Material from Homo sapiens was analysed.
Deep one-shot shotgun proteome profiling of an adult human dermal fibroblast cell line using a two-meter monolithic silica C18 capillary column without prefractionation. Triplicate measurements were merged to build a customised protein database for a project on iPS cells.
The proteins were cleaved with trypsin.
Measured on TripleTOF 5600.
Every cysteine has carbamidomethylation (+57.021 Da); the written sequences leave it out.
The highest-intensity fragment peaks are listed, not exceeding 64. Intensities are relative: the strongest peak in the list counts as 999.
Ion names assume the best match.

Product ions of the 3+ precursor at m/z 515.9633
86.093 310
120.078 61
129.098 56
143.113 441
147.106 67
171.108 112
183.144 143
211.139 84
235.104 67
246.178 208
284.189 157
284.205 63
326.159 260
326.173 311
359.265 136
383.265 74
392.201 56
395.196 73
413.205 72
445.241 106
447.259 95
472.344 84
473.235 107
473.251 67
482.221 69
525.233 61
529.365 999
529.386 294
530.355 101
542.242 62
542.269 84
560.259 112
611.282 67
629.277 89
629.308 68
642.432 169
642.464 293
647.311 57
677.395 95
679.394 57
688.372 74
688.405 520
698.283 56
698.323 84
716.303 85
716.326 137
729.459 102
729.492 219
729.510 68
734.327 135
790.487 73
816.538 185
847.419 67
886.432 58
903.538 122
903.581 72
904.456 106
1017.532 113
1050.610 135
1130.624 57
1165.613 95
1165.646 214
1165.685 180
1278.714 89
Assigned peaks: 246.178 y2+; 359.265 y3+; 472.344 y4+; 529.365 y5+; 642.464 y6+; 729.492 y7+; 903.538 y9+; 1050.610 y10+; 1165.646 y11+; 1278.714 y12+; 688.405 y13++; 904.456 b9+; 1017.532 b10+; 679.394 y13-H2O++; 886.432 b9-H2O+; 326.173 int(PLD); 383.265 int(GIIV); 86.093 imm. L/I
Top candidate: GIPLDFSSSLGIIVK
Confidence: near certain, 99%
Runners-up: nothing close
PTMs: none; Theoretical neutral mass: 1544.8814 Da; Mass error: -8.6 ppm; Intensity explained: 45%; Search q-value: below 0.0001; Observed mass: 1544.868 Da